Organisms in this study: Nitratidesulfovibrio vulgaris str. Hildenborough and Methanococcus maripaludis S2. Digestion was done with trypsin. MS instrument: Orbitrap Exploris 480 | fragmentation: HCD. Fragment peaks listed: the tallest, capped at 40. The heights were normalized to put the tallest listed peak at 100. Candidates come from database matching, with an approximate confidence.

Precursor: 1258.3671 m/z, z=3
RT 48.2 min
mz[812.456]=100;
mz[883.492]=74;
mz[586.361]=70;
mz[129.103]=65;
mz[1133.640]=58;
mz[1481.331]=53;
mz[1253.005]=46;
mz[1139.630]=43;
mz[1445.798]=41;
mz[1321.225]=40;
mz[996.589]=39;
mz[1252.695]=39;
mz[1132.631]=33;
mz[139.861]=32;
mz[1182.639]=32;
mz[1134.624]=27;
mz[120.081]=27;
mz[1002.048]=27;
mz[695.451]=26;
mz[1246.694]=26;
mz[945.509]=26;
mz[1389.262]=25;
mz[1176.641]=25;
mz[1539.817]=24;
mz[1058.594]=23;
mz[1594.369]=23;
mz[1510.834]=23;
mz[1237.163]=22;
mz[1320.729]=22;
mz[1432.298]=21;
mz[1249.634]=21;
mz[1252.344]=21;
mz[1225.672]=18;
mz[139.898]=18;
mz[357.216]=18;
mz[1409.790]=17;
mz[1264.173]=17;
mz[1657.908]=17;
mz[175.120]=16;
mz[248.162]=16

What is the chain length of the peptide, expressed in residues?
The peptide has 32 residues.

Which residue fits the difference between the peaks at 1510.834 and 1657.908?
Delta = 147.074; match: phenylalanine (F) (residue mass 147.068).

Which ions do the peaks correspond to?
imm F 120.081, y1-H2O+ 129.103, y2+ 248.162, b3+ 357.216, y5+ 586.361, b6+ 695.451, y7+ 812.456, y8+ 883.492, b16++ 945.509, y9+ 996.589, b17++ 1002.048, b9+ 1058.594, y10+ 1133.640, y29+++ 1139.630, b20++ 1182.639, prec-H2O+++ 1252.344, prec-NH3+++ 1252.695, b21++ 1264.173, b22++ 1320.729, b22++ iso1 1321.225, b23++ 1389.262, y12+ 1409.790, b24++ 1445.798, b25++ 1481.331, y13+ 1510.834, y26++ 1539.817, b27++ 1594.369, y14+ 1657.908

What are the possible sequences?
VKEPLKSEFELFKEGQILFTYLHLAPEPQLTK
Match confidence: almost certain